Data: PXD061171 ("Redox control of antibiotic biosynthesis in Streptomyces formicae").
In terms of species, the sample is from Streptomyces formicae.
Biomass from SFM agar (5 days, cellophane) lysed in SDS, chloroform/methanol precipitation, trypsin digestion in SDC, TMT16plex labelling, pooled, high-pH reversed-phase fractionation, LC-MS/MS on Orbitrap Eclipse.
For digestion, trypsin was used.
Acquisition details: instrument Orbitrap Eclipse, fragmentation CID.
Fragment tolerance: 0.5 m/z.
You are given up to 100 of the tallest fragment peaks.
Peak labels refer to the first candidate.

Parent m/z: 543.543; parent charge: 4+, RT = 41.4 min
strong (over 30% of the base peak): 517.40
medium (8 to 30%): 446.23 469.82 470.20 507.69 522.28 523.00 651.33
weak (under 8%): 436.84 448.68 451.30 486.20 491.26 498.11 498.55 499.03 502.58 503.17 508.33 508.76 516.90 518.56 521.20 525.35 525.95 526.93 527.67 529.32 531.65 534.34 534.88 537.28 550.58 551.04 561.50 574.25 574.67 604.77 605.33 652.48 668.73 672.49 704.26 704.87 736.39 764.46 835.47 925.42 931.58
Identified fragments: 451.30 is y1+; 522.28 is y2+; 651.33 is y3+; 764.46 is y4+; 604.77 is b7++; 446.23 is b8+++; 704.26 is b9++; 469.82 is b9+++; 507.69 is b10+++; 652.48 is y3+ iso1
Best hit: [TMTpro]-RYNEGM[Oxidation]HQAIEAK[TMTpro]
Probability correct: 99%
Modified residues: a TMTpro tag on the N-terminus, oxidation on M6 and a TMTpro tag on K13
Calculated mass: 2170.1450 Da
Backbone bonds with an ion: 6 of 12
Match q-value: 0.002
From protein: Protein translocase subunit SecA (secA, A0A291Q9L4)
Order taken from the database: R1-H7